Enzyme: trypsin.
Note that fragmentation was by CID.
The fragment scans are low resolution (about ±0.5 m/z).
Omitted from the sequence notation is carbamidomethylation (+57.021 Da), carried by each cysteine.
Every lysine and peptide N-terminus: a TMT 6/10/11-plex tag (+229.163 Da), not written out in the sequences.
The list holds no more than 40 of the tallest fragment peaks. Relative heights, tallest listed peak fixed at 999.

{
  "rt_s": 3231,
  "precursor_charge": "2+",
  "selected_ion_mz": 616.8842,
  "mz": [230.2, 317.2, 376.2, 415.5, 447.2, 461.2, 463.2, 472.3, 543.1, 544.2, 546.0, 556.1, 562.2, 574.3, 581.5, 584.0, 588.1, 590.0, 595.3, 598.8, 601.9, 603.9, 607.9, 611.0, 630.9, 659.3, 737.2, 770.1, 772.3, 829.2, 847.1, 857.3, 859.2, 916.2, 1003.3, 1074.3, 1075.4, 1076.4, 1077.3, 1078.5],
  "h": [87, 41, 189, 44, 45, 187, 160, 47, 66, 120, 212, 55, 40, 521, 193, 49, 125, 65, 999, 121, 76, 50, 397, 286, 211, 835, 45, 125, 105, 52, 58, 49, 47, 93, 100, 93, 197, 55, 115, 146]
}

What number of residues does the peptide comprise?
8 residues in total.

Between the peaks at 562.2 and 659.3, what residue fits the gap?
The difference is 97.1, which corresponds to proline (P), residue mass 97.1.

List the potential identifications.
SGSLPVSK [firm]

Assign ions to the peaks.
317.2 = b1, 376.2 = y1, 461.2 = b3, 463.2 = y2, 556.1 = b4-H2O, 562.2 = y3, 574.3 = b4, 607.9 = precursor-H2O²⁺, 659.3 = y4, 857.3 = b7

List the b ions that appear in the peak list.
b1, b3, b4 and b7.

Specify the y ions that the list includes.
y1, y2, y3 and y4.

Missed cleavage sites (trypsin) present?
There are none.